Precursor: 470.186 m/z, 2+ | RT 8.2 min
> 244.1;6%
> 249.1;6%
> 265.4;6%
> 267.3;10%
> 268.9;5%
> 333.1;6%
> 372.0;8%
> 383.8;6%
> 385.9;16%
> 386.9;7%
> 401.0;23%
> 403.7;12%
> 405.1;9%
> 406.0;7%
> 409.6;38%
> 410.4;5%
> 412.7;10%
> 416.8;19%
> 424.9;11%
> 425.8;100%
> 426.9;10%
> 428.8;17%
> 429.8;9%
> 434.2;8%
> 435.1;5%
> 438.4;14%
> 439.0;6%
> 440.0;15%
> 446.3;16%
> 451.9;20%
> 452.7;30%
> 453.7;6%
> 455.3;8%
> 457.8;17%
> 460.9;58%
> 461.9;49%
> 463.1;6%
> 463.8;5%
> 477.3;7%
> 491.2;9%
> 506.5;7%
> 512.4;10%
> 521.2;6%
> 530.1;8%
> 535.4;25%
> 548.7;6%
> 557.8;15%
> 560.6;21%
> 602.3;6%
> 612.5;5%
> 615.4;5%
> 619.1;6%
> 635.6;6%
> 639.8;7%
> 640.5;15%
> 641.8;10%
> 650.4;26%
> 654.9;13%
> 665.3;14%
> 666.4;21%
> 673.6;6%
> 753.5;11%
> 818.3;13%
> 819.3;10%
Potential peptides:
#1 C(pam)VDM(ox)NDR - more likely than not, 80%
Peak assignments: 666.4 y5, 650.4 b5, 460.9 p-H2O++

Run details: This one is from Eubacterium maltosivorans. Enzyme: trypsin. Instrument: LTQ Orbitrap, CID. Fragments were measured at unit resolution, so match them within 0.5 m/z.